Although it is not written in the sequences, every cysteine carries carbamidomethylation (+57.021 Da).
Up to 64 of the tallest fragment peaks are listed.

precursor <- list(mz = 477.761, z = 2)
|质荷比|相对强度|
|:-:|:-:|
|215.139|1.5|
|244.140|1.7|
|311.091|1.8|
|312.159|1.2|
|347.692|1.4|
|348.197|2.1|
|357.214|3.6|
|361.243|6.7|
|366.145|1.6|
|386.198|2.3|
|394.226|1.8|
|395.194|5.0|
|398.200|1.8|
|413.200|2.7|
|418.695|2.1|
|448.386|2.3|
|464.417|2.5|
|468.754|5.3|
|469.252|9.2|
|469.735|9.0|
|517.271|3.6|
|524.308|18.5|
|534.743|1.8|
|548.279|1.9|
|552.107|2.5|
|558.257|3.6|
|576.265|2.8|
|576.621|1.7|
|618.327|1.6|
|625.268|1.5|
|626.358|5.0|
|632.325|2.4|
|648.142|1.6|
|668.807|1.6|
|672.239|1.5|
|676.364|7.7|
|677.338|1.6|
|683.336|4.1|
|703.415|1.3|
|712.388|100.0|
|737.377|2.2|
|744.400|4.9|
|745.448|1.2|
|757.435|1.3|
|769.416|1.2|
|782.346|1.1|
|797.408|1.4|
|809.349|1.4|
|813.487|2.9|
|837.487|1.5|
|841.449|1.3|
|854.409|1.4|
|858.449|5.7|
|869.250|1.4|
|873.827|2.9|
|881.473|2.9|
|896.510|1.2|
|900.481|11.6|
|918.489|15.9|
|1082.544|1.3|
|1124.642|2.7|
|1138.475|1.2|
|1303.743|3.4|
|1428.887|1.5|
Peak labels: 361.243 y2; 524.308 y3; 712.388 y5; 347.692 y5-H2O^2+; 312.159 b3-H2O; 413.200 b4-H2O; 576.265 b5-H2O; 215.139 a2; 468.754 p-H2O^2+; 469.252 p-NH3^2+
Match: EISTYK[hydroxyisobutyryl]K
Assignment confidence: tentative, 55%
Could also be: EISTYKK[hydroxyisobutyryl] [speculative, 30%]
Localization is not certain.

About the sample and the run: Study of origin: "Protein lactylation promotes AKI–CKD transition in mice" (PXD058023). Biological source: Mus musculus. Sample conditions: material: kidney. For digestion, trypsin was used. MS/MS acquired on timsTOF Pro. Fragment peaks have been charge-reduced to 1+ wherever their charge could be determined.